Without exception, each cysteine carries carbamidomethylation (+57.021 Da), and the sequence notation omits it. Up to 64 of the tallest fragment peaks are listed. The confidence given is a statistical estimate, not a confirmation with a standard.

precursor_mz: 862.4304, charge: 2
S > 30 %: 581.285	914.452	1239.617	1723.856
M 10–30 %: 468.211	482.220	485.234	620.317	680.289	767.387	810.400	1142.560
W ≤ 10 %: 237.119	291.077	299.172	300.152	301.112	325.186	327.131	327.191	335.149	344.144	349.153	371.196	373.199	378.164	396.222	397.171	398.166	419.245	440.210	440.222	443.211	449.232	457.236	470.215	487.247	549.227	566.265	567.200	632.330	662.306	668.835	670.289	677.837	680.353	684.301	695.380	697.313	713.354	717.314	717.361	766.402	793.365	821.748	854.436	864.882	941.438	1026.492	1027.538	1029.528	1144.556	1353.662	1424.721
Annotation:
mz,ion
1239.62,y10
914.45,y7
581.29,y4
485.23,b5
767.39,y6
620.32,y10²⁺
680.29,b7-NH3
468.21,b5-NH3
482.22,y3
810.40,b8
1142.56,y9
457.24,a5
697.31,b7
680.35,y5
440.21,int NPDI
371.20,b4
335.15,y2
327.13,int NPD
1027.54,y8
300.15,b3
1353.66,y11
1026.49,b10-H2O
301.11,int DAN
793.37,b8-NH3
398.17,int DANP
Best hit: LADANPDIFSVVFCR
How sure: 99%
Other contenders: nothing close
PTMs: only the fixed ones
Elemental formula: C77H118N20O23S
Theoretical neutral mass: 1722.8399 Da
Matched intensity: 65%
Cleavages seen: 11 of 14
Observed mass: 1722.846 Da
Residues the ladder does not order: L1-D3, C14-R15

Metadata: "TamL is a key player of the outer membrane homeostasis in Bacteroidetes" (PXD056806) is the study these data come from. The sample was obtained from Flavobacterium johnsoniae. The digesting enzyme was trypsin. Acquisition instrument: timsTOF Pro.